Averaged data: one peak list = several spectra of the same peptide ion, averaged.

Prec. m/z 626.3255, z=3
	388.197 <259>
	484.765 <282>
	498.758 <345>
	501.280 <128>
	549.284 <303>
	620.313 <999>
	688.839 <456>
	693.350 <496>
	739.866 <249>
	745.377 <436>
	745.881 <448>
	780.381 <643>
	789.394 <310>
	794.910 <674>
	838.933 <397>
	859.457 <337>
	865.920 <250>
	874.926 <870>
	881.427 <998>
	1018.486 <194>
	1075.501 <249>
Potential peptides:
- KC[Carbamidomethyl]VISLTGHTSSVTC[Carbamidomethyl]VK - high
PTMs: carbamidomethylation on C2 and carbamidomethylation on C15
Elemental formula: C78H137N23O26S2
Calculated mass: 1875.9547 Da
Matched intensity: 87%
Bonds covered: 10 of 16
Order taken from the database: S5-T7, S12-V16
Fragment matches:
	388.197 <259> b3
	484.765 <282> ?
	498.758 <345> b9²⁺
	501.280 <128> b4
	549.284 <303> b10²⁺
	620.313 <999> p-H2O³⁺
	688.839 <456> y13²⁺
	693.350 <496> y6
	739.866 <249> ?
	745.377 <436> y14²⁺
	745.881 <448> y14²⁺ isotope
	780.381 <643> y7
	789.394 <310> ?
	794.910 <674> y15²⁺
	838.933 <397> ?
	859.457 <337> b8
	865.920 <250> b16²⁺
	874.926 <870> y16²⁺
	881.427 <998> y8
	1018.486 <194> y9
	1075.501 <249> y10

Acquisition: The biological source of the sample is Zea mays. Fragmentation: CID.